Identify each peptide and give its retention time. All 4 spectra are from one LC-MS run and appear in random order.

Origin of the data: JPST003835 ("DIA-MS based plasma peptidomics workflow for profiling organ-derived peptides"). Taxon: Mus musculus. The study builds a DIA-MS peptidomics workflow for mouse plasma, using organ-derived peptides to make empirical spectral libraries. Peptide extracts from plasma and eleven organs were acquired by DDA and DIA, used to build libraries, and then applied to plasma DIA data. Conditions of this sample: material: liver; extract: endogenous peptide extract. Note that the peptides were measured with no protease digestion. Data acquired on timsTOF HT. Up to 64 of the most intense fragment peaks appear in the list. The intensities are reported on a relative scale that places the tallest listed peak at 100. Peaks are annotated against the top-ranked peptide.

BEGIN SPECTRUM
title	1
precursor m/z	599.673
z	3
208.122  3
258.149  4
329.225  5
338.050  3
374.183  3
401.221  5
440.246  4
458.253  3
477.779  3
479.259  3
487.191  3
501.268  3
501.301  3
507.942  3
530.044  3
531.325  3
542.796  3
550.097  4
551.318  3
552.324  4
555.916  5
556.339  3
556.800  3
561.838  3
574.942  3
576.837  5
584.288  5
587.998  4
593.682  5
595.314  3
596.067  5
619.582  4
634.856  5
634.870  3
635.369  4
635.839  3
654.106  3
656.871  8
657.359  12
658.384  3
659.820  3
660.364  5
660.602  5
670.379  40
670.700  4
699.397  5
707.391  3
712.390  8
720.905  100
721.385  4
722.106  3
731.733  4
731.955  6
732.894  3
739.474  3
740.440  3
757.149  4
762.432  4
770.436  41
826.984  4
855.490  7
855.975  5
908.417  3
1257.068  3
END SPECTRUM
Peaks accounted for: 208.122 (y3-NH3++) | 258.149 (b3) | 440.246 (b5-H2O) | 458.253 (b5) | 542.796 (y8++) | 595.314 (y4) | 634.856 (y10++) | 670.379 (y11++) | 712.390 (y12-NH3++) | 720.905 (y12++) | 770.436 (y13++) | 826.984 (y14++) | 855.490 (y15++)
Top hit: SGLVTAALYGRLYERK - 0.99
Retention time: 28.9 min

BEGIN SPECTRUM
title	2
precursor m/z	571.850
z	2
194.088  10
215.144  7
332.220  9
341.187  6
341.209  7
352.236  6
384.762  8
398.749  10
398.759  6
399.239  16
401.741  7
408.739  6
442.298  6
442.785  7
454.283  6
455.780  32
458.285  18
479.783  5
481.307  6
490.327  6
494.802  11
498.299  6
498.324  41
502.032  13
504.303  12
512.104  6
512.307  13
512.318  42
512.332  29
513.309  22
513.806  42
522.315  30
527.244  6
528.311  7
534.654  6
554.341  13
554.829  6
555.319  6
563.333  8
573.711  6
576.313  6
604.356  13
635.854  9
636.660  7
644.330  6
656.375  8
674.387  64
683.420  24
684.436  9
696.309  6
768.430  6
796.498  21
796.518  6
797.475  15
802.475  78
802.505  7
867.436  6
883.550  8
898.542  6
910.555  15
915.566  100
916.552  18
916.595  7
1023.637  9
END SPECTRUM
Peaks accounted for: 399.239 (b7++) | 401.741 (y7++) | 455.780 (b8++) | 458.285 (y8++) | 512.318 (b9++) | 513.309 (y9-H2O++) | 513.806 (y9-NH3++) | 522.315 (y9++) | 563.333 (prec-NH3++) | 656.375 (y6-H2O) | 674.387 (y6) | 797.475 (b7) | 802.475 (y7) | 898.542 (y8-NH3) | 910.555 (b8) | 915.566 (y8) | 1023.637 (b9)
Top hit: VQLKGRDLLT - 0.99
Retention time: 17.9 min

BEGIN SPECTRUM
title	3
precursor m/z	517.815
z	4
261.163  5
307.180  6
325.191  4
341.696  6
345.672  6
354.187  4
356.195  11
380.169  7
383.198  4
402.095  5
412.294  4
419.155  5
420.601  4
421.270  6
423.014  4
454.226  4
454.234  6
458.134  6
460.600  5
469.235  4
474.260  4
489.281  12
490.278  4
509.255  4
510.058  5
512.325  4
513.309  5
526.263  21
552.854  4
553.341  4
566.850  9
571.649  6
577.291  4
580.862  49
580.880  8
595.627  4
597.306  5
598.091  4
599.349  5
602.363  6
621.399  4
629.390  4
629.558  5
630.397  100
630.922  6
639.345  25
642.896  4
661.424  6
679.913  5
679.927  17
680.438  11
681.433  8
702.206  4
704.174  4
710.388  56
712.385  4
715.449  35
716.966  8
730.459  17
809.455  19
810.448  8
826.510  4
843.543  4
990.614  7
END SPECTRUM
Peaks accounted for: 261.163 (internal IF) | 412.294 (internal LKIG) | 420.601 (y11+++) | 454.234 (internal PDGIA) | 489.281 (y4) | 513.309 (prec-H2O++++) | 526.263 (b5) | 580.862 (y10++) | 602.363 (y5) | 630.397 (y11++) | 639.345 (b6) | 679.927 (y12++) | 710.388 (b7) | 715.449 (y13++) | 730.459 (y6) | 809.455 (b8) | 826.510 (y7-NH3) | 843.543 (y7) | 990.614 (y8)
Top hit: KQPDGIAVVGIFLKIGREK - 0.99
Retention time: 41.3 min

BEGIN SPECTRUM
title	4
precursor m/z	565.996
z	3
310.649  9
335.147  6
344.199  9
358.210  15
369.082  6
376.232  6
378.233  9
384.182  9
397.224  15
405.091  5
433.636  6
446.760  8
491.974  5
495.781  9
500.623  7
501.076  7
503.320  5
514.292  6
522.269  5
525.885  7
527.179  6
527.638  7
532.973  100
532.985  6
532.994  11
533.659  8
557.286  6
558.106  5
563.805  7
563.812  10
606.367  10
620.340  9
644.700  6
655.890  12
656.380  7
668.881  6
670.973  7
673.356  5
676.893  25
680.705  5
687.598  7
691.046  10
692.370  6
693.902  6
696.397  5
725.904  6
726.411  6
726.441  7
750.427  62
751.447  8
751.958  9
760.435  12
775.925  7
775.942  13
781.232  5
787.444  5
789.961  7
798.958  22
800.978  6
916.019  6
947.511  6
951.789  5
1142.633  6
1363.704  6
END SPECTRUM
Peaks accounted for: 344.199 (b3) | 358.210 (y3) | 378.233 (b7++) | 446.760 (b8++) | 500.623 (y13+++) | 532.973 (y14+++) | 656.380 (b6) | 676.893 (y12++) | 750.427 (y13++) | 787.444 (y7-NH3) | 798.958 (y14++)
Top hit: VPFVGRVHIGYLPNK - 0.99
Retention time: 29.8 min